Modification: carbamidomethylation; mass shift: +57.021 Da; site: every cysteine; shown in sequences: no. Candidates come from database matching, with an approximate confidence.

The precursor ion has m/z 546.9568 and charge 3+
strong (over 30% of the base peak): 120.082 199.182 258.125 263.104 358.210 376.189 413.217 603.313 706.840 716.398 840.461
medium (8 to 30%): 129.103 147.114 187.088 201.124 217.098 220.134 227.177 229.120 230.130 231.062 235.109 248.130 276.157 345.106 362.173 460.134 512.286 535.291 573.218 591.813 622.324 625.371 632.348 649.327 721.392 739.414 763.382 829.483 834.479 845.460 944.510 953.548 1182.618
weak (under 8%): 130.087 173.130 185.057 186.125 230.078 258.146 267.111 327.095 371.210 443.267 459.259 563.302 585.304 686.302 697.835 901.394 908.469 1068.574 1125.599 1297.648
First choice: ILDDGGDLTNLVHEK (good)
Mods: none
Formula: C70H115N19O26
Calculated monoisotopic mass: 1637.8261 Da
Share of listed intensity explained: 40%
Backbone bonds with an ion: 14 of 14
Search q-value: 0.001
Cleavage: one end was not made by the enzyme
Residues whose order the peaks leave open: none
Fragment assignments: y(1) at 147.114 | y(2) at 276.157 | y(3) at 413.217 | y(4) at 512.286 | y(5) at 625.371 | y(6) at 739.414 | y(7) at 840.461 | y(8) at 953.548 | y(9) at 1068.574 | y(10) at 1125.599 | y(10)++ at 563.302 | y(11) at 1182.618 | y(11)++ at 591.813 | y(12) at 1297.648 | y(12)++ at 649.327 | y(13)++ at 706.840 | y(14)++ at 763.382 | b(2) at 227.177 | b(7) at 686.302 | y(1)-H2O at 129.103 | y(1)-NH3 at 130.087 | y(2)-H2O at 258.146 | y(13)-H2O++ at 697.835 | a(2) at 199.182 | int DGG at 230.078 | int DDGG at 345.106

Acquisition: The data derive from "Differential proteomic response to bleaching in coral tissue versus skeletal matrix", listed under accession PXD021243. Digestion of the proteins employed trypsin. The peptide ions were fragmented by HCD; the mass spectrometer was Q Exactive.